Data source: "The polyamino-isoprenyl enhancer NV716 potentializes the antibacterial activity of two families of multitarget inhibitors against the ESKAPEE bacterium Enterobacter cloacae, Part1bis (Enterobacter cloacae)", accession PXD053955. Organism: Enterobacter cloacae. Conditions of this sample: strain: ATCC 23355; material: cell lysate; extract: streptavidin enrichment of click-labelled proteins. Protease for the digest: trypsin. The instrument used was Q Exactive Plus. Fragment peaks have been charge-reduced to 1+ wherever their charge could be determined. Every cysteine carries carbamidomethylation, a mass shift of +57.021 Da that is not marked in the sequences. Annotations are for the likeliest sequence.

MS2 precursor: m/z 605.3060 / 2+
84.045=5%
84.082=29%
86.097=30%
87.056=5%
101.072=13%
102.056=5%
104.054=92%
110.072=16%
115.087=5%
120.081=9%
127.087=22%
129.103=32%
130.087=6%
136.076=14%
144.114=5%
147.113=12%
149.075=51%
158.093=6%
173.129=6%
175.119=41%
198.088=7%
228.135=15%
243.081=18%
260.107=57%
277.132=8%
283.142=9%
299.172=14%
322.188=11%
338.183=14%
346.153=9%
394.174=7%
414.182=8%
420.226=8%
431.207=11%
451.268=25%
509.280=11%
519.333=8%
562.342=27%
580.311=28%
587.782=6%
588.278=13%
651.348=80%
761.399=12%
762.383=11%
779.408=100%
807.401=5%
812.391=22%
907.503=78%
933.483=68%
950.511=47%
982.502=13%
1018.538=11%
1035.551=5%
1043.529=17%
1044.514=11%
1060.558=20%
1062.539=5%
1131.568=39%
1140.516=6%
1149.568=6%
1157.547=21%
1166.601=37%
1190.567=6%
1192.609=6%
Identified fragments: {"175.119": "y1 +R", "338.183": "y2 +Y", "451.268": "y3 +L", "580.311": "y4 +E", "651.348": "y5 +A", "779.408": "y6 +Q", "950.511": "y7 +K[+43.0058]", "260.107": "b2 +MQ", "431.207": "b3 +K[+43.0058]", "158.093": "y1-NH3", "761.399": "y6-H2O", "762.383": "y6-NH3", "933.483": "y7-NH3", "1060.558": "y8-H2O", "243.081": "b2-NH3", "414.182": "b3-NH3", "84.045": "imm E-H2O", "86.097": "imm L/I", "101.072": "imm Q", "102.056": "imm E", "104.054": "imm M", "136.076": "imm Y"}
First choice: MQK[+43.0058]QAELYR - 90%
Calculated mass: 1208.5972 Da
Matched intensity: 53%
Bonds covered: 7 of 8
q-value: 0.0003
Protein match: Phosphoribosylaminoimidazole-succinocarboxamide synthase (purC, A0ABD0BS70)
Position in protein: 1-9
Taxon: Enterobacter cloacae
Precursor neutral mass: 1208.597 Da